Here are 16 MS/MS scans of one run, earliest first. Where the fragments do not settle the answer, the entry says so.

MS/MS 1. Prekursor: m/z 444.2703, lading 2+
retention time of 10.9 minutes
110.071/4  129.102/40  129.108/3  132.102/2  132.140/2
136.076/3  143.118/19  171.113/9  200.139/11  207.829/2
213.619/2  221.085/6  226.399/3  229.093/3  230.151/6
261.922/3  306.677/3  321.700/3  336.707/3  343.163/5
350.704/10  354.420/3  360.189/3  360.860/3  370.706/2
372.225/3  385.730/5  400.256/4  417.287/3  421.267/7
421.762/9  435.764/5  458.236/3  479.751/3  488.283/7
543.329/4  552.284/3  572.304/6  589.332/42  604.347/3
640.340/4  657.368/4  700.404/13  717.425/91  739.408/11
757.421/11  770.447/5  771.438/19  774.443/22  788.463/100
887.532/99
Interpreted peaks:
- 132.102: y(1)
- 143.118: a(2)
- 171.113: b(2)
- 200.139: internal AK
- 229.093: internal NN
- 230.151: internal KT
- 321.700: b(6) 2+
- 343.163: y(3)-NH3
- 350.704: y(6)-NH3 2+
- 360.189: y(3)
- 385.730: y(7)-H2O 2+
- 400.256: b(4)
- 458.236: internal TKNN
- 488.283: y(4)
- 572.304: y(5)-NH3
- 589.332: y(5)
- 700.404: y(6)-NH3
- 717.425: y(6)
- 739.408: b(7)-NH3
- 770.447: y(7)-H2O
- 771.438: y(7)-NH3
- 788.463: y(7)
- 887.532: prec
Interpretation: VAKTKNNL
Assignment confidence: confident, 99%

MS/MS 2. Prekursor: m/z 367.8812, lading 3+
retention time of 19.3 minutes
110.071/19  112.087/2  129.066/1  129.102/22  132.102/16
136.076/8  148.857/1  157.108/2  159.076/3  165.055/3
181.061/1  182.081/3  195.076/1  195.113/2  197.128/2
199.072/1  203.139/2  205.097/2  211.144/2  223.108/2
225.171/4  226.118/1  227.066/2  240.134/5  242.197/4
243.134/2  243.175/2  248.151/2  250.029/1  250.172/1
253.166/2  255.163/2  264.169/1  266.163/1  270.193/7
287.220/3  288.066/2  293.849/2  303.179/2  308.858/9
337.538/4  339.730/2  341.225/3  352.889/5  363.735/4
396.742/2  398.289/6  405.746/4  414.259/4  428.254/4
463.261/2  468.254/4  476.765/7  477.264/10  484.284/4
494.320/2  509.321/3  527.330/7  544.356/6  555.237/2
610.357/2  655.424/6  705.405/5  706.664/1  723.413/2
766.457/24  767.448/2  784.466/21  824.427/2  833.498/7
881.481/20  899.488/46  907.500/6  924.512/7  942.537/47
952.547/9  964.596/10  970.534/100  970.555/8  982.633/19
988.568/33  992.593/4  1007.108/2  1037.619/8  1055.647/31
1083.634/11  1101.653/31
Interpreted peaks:
- 112.087: immonium R-NH3
- 132.102: y(1)
- 203.139: y(2)
- 242.197: a(2)
- 253.166: b(2)-NH3
- 255.163: b(4)-H2O 2+
- 264.169: b(4) 2+
- 270.193: b(2)
- 398.289: b(3)
- 476.765: b(8)-H2O 2+
- 509.321: b(4)-H2O
- 527.330: b(4)
- 655.424: b(5)
- 766.457: b(6)-H2O
- 767.448: b(6)-NH3
- 784.466: b(6)
- 881.481: b(7)-H2O
- 899.488: b(7)
- 942.537: a(8)
- 970.534: b(8)
Interpretation: RLKEKEDAL
Assignment confidence: confident, 98%

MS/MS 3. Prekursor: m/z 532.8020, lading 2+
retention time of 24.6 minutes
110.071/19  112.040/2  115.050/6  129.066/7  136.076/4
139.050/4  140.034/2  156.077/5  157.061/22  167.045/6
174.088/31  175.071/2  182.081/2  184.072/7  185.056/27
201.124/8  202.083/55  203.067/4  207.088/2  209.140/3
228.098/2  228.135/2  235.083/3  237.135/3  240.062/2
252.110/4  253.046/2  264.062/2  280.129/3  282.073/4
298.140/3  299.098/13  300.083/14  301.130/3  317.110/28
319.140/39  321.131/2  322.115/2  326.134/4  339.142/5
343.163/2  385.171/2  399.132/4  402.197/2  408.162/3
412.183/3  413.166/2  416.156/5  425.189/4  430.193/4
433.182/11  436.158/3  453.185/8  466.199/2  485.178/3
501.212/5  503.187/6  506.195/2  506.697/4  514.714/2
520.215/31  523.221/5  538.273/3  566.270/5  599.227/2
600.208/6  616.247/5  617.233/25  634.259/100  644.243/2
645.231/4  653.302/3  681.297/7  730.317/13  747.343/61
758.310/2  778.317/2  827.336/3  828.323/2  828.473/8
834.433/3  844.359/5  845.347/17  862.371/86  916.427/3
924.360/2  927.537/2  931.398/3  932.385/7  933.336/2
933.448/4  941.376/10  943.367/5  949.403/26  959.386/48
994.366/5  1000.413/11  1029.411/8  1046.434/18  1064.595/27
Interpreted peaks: none made
Interpretation: no confident match
Several fragments fit a peptide of similar m/z: NSDINSNHY (2+), giving y(1) 182.081, b(2) 202.083, b(3) 317.110, y(2) 319.140, b(4) 430.193, y(3) 433.182, y(4) 520.215, y(5) 634.259, y(6) 747.343, y(7) 862.371, y(8) 949.403

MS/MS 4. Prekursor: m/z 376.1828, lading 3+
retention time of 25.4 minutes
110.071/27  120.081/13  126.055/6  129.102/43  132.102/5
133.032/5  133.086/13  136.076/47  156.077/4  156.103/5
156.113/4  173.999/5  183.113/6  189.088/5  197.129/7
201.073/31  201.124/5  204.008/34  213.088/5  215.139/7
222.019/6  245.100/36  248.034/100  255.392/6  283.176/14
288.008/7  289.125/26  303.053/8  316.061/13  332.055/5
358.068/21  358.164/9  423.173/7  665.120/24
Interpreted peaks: none made
Interpretation: no confident match

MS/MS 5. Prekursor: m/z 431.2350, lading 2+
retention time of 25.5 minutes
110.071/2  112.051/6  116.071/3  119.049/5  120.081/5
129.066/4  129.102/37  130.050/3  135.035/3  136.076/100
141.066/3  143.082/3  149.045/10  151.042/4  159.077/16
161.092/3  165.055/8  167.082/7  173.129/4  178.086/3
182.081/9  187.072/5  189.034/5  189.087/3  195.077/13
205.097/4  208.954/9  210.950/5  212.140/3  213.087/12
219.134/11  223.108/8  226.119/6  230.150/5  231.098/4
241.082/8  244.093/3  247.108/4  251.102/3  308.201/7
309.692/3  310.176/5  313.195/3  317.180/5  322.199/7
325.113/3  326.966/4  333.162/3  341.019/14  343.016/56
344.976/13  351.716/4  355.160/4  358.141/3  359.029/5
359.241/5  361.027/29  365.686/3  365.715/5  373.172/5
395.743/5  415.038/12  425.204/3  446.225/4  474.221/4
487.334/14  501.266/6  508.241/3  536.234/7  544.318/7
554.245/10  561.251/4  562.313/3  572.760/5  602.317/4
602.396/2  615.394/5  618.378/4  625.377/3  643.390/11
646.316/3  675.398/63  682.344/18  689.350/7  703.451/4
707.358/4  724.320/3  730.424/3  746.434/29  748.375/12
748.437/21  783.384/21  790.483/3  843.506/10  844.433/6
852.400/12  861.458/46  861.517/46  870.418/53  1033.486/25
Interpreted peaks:
- 159.077: a(2)
- 187.072: b(2)
- 244.093: b(3)
- 309.692: y(5) 2+
- 359.241: y(3)
- 365.686: b(7) 2+
- 487.334: y(4)
- 618.378: y(5)
- 675.398: y(6)
- 746.434: y(7)
- 861.458: prec
Interpretation: DAGMKRAL
Assignment confidence: probable, 90%

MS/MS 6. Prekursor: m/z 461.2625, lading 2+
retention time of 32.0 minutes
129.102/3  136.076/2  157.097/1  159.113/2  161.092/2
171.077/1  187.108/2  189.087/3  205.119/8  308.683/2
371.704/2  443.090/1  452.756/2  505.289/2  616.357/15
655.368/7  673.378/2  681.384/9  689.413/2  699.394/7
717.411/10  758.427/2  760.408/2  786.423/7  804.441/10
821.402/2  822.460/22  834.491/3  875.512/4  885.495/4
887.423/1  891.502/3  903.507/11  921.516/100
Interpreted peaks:
- 157.097: a(2)
- 187.108: y(2)-H2O
- 205.119: y(2)
- 308.683: b(5) 2+
- 452.756: prec-NH3 2+
- 616.357: b(5)
- 689.413: a(6)
- 699.394: b(6)-H2O
- 717.411: b(6)
- 786.423: b(7)-H2O
- 804.441: b(7)
- 834.491: y(7)
- 921.516: prec
Interpretation: SPRFKTSV
Assignment confidence: confident, 99%

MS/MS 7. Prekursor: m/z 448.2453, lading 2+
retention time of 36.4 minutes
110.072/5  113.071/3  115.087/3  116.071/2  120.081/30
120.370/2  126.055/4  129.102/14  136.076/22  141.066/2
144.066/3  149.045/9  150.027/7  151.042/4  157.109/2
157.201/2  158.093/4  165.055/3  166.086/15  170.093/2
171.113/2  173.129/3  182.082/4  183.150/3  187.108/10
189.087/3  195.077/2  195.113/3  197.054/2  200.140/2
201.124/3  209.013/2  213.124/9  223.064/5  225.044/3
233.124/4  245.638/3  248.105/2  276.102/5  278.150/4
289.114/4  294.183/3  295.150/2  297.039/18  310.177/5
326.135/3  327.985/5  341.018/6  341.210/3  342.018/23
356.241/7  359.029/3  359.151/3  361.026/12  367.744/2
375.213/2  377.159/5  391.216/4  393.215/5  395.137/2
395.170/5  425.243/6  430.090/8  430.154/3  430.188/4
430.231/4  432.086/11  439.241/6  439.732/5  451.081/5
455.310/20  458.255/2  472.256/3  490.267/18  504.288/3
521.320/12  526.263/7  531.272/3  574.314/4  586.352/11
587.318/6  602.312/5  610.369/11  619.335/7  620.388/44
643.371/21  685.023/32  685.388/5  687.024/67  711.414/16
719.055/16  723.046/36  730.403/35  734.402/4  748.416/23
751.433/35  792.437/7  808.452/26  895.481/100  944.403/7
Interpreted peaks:
- 120.081: immonium F
- 166.086: y(1)
- 248.105: a(3)
- 276.102: b(3)
- 294.183: y(2)
- 356.241: internal RAK
- 439.241: prec-H2O 2+
- 439.732: prec-NH3 2+
- 455.310: internal VRAK
- 458.255: internal MVRA
- 521.320: y(4)
- 531.272: b(5)
- 574.314: a(6)
- 602.312: b(6)
- 620.388: y(5)
- 730.403: b(7)
- 734.402: y(6)-NH3
- 751.433: y(6)
- 808.452: y(7)
- 895.481: prec
Interpretation: SGMVRAKF
Assignment confidence: confident, 98%

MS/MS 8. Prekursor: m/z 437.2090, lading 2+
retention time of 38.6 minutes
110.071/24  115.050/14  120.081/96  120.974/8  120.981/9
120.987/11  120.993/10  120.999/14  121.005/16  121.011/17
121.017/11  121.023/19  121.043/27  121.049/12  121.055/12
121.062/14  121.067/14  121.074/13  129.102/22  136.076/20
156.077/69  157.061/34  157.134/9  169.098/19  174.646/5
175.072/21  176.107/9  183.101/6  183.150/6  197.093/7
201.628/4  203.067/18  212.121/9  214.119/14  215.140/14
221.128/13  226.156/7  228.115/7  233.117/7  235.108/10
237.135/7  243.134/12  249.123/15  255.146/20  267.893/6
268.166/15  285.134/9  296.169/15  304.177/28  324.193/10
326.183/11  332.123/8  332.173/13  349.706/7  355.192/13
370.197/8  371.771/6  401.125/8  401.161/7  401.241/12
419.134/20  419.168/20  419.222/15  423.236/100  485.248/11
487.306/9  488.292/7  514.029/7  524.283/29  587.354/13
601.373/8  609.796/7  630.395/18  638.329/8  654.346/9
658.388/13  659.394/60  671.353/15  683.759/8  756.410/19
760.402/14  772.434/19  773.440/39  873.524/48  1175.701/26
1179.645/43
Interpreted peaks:
- 110.071: immonium H
- 120.081: immonium F
- 156.077: y(1)
- 175.072: a(2)
- 203.067: b(2)
- 212.121: y(4) 2+
- 237.135: y(2)-H2O
- 255.146: y(2)
- 268.166: internal PAV
- 326.183: y(3)
- 332.123: b(3)-H2O
- 423.236: y(4)
- 524.283: y(5)
- 671.353: y(6)
Interpretation: SDFTPAVH
Assignment confidence: confident, 98%

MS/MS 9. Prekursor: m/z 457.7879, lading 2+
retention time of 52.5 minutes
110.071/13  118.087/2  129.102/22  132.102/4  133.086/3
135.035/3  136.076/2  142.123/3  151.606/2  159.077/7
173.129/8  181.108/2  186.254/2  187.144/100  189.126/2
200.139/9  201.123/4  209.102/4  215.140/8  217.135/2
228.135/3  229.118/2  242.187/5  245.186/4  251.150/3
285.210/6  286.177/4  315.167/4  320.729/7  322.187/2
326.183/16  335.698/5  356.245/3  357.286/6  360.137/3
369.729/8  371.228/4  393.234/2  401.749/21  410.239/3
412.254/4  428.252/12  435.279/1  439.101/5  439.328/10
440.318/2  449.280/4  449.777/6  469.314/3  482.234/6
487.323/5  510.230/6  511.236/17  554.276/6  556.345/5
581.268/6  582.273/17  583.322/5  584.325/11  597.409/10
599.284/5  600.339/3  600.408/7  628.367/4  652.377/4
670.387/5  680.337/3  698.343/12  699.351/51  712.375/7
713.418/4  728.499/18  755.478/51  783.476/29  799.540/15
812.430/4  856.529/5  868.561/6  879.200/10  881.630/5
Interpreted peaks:
- 132.102: y(1)
- 159.077: a(2)
- 245.186: y(2)
- 315.167: b(3)
- 335.698: b(6) 2+
- 356.245: y(6)-NH3 2+
- 410.239: b(4)-H2O
- 428.252: b(4)
- 469.314: y(4)-H2O
- 487.323: y(4)
- 556.345: b(5)
- 600.408: y(5)
- 652.377: b(6)-H2O
- 670.387: b(6)
- 728.499: y(6)
- 755.478: a(7)
- 783.476: b(7)
- 799.540: y(7)
Interpretation: DAKIKNII
Assignment confidence: confident, 98%

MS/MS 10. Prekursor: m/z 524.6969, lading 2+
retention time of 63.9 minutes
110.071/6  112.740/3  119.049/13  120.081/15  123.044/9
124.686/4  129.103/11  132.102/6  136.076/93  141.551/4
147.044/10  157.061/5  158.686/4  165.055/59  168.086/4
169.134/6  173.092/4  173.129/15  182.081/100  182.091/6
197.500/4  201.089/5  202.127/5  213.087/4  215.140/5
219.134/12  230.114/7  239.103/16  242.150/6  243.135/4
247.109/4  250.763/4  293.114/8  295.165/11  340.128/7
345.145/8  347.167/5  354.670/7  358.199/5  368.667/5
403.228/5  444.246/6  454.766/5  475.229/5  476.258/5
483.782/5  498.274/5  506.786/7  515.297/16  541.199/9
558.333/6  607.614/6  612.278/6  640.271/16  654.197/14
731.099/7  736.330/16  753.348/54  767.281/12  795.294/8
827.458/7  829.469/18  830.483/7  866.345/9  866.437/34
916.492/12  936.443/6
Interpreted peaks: none made
Interpretation: unidentified

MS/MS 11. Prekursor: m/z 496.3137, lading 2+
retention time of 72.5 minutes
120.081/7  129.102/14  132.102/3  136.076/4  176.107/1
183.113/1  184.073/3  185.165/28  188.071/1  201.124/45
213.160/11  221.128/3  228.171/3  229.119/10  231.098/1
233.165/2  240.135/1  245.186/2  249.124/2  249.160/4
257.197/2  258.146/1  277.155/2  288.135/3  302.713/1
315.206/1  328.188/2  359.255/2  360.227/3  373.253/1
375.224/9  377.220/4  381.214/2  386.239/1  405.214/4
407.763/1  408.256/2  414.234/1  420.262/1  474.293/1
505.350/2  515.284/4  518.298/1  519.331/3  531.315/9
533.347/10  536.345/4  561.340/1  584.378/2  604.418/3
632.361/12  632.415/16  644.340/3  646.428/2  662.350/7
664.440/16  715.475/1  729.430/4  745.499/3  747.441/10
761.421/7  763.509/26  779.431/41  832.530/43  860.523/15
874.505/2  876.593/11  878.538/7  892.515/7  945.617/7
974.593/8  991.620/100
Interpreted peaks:
- 132.102: y(1)
- 136.076: immonium Y
- 201.124: a(2)
- 229.119: b(2)
- 245.186: y(2)
- 328.188: b(3)
- 420.262: internal KKY
- 519.331: internal VKKY
- 533.347: internal KKYI
- 536.345: y(4)
- 584.378: b(5)
- 664.440: y(5)
- 729.430: b(6)-H2O
- 747.441: b(6)
- 763.509: y(6)
- 832.530: a(7)
- 860.523: b(7)
- 876.593: y(7)
- 991.620: prec
Interpretation: DLVKKYIL
Assignment confidence: confident, 99%
Likely interfering peptide: VLFTGVKEV (2+), giving b(2) 213.160, b(3) 360.227, y(3) 375.224, y(4) 474.293, b(5) 518.298, y(5) 531.315, y(6) 632.361, y(7) 779.431, b(8) 874.505, y(8) 892.515

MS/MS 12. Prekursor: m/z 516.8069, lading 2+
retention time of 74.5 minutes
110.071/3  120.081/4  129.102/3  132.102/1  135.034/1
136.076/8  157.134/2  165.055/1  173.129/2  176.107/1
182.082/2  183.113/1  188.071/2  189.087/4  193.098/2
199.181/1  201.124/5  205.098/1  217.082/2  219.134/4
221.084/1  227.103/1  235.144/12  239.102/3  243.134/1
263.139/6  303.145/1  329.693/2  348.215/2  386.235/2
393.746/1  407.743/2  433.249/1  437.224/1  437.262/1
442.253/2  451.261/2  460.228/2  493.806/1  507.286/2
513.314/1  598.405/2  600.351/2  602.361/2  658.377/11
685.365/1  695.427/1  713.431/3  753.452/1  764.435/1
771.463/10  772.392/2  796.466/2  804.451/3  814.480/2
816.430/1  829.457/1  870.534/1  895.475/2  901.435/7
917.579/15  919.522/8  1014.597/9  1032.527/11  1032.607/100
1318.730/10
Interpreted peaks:
- 132.102: y(1)
- 201.124: y(2)-H2O
- 219.134: y(2)
- 348.215: b(6)-H2O 2+
- 407.743: b(7) 2+
- 442.253: b(8)-H2O 2+
- 451.261: b(8) 2+
- 695.427: b(6)-H2O
- 713.431: b(6)
- 796.466: b(7)-H2O
- 814.480: b(7)
- 1032.607: prec
Interpretation: KEKKAQTSL
Assignment confidence: likely, 75%
Other possibilities: LRSKDITSL (unlikely, 10%)

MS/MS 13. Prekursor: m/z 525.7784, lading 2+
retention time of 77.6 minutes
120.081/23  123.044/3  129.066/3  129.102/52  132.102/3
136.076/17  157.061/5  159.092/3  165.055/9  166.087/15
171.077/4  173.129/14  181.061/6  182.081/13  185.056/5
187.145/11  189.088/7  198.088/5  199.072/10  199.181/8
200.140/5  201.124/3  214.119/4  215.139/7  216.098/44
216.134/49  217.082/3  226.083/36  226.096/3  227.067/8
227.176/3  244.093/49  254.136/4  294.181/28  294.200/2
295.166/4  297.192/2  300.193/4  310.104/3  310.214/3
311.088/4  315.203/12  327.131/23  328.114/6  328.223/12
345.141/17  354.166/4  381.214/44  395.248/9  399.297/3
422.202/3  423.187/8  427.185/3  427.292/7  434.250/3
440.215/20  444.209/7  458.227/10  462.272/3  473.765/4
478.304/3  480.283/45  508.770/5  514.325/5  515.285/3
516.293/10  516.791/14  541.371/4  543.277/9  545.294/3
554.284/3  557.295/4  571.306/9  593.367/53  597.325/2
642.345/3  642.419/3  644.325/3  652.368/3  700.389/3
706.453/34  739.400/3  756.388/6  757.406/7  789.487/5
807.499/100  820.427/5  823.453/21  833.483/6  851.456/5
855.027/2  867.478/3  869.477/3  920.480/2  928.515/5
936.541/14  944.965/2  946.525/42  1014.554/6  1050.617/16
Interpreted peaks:
- 136.076: immonium Y
- 173.129: a(2)
- 182.081: y(1)
- 201.124: b(2)
- 295.166: y(2)
- 427.185: b(4)-NH3
- 444.209: b(4)
- 515.285: a(5)
- 543.277: b(5)
- 642.345: b(6)
- 756.388: b(7)
- 851.456: b(8)-H2O
- 869.477: b(8)
Interpretation: VTENVVNLY
Assignment confidence: probable, 85%
Likely interfering peptide: NETLIVSKF (2+), giving y(1) 166.087, b(2) 244.093, y(2) 294.181, b(3) 345.141, y(3) 381.214, b(4) 458.227, y(4) 480.283, b(5) 571.306, y(5) 593.367, y(6) 706.453, b(7) 757.406, y(7) 807.499, y(8) 936.541

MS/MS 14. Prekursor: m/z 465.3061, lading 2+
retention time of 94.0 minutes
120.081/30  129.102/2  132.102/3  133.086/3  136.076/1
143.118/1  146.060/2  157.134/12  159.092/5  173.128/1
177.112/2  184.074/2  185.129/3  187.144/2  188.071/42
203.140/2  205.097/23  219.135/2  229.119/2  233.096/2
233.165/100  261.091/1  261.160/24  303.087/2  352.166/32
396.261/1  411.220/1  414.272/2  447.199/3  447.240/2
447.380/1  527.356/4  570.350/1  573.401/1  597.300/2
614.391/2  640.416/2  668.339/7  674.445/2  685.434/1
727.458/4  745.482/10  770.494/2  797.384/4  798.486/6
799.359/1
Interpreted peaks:
- 132.102: y(1)
- 157.134: a(2)
- 185.129: b(2)
- 219.135: y(2)
- 573.401: y(5)
- 674.445: y(6)
- 745.482: y(7)
Interpretation: ALATKLLSL
Assignment confidence: likely, 75%

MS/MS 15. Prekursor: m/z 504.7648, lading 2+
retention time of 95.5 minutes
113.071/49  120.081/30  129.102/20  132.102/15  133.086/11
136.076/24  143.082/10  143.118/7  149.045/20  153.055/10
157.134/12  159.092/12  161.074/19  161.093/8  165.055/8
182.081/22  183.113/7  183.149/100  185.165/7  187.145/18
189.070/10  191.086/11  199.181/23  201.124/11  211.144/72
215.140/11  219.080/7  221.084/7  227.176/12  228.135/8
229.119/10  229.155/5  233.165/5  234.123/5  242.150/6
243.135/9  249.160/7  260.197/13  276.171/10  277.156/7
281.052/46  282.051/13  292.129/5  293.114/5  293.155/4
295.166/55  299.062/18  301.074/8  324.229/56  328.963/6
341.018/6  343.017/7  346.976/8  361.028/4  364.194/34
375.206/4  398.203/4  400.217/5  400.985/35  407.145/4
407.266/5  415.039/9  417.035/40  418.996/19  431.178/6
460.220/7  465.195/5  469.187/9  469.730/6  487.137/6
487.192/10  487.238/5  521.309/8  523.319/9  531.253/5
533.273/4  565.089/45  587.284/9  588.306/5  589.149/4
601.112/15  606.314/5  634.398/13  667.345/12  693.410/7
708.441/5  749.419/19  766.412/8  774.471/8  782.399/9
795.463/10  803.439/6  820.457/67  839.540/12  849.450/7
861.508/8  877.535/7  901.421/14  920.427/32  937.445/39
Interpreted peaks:
- 120.081: immonium F
- 132.102: y(1)
- 161.074: a(2)
- 189.070: b(2)
- 260.197: y(2)
- 407.266: y(3)
- 521.309: y(4)
- 634.398: y(5)
- 749.419: y(6)
- 803.439: y(7)-NH3
- 820.457: y(7)
Interpretation: GMADLNFKI
Assignment confidence: probable, 90%

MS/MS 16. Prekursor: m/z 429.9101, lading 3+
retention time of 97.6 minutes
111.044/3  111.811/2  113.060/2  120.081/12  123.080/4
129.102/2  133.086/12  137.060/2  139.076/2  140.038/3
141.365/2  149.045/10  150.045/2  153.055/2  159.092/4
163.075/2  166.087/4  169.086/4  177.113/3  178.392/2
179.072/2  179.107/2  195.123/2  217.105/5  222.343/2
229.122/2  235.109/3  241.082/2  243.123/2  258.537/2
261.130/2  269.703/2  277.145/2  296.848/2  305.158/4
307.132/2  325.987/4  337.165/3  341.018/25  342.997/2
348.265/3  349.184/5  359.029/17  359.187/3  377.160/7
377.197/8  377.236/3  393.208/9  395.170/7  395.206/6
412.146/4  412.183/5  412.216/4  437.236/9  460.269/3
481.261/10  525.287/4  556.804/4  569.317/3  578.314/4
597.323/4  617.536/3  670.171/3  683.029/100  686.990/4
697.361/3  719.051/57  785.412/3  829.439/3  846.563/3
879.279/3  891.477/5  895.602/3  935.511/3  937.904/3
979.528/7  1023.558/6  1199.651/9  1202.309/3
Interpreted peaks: none made
Interpretation: no confident match

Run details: The sample is from Homo sapiens. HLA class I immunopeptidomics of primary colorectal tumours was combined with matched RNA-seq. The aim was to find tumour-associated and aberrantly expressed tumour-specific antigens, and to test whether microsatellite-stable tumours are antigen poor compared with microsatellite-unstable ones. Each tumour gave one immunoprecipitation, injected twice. The sample: material: primary tumor tissue (colon); clinical group: colorectal signet ring cell carcinoma; extract: HLA class I peptides (W6/32 immunoprecipitation). Was there a digestion step? No, the peptides were measured without protease treatment. Data acquired on Orbitrap Ascend.